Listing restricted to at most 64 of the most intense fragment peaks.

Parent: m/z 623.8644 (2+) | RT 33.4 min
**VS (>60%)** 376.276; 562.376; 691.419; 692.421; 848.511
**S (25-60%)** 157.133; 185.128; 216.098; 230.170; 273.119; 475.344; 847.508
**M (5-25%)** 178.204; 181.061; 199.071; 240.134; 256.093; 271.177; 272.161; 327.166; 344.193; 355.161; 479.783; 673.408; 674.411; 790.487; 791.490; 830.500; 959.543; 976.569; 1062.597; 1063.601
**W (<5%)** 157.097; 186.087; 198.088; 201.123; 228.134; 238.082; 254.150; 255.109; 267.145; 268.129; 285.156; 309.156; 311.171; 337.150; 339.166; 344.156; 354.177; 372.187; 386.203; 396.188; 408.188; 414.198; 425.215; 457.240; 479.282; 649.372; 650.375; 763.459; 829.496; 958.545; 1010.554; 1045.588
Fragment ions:
376.276 → y1
475.344 → y2
562.376 → y3
691.419 → y4
790.487 → y5
847.508 → y6
1062.597 → y8
185.128 → b2
272.161 → b3
457.240 → b5
673.408 → y4-H2O
829.496 → y6-H2O
958.545 → y7-NH3
479.282 → y7-H2O^2
254.150 → b3-H2O
157.133 → a2
157.097 → int GV
186.087 → int QG
198.088 → int SQ-H2O
201.123 → int IS
216.098 → int SQ
255.109 → int SQG-H2O
273.119 → int SQG
285.156 → int QGV
372.187 → int SQGV
386.203 → int ISQG
414.198 → int QGVE
230.170 → whole tag
Proposed sequence: AISQGVESVK[TMT6plex]
Conf.: 0.99
Modifications: a TMT 6/10/11-plex tag on K10
Formula: C51[13C]4H96N13[15N]O18
Calculated monoisotopic mass: 1245.7132 Da
Intensity explained: 59%
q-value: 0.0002
From protein: Mitochondrial import inner membrane translocase subunit TIM44 (Timm44, O35857)
Position in protein: 178-187
Neutral mass: 1245.714 Da
Residues whose order the peaks leave open: A1-I2

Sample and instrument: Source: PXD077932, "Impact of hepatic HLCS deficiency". Biological source: Mus musculus. Sample details: run type: fraction series; material: liver; genotype: Hlcs floxed; time: 24 h fasted; tmt mix: eGFP-injected control and iCre-injected Hlcs liver knockout; fraction: 24. Protease for the digest: trypsin. Instrument and fragmentation method: Orbitrap Fusion Lumos, HCD.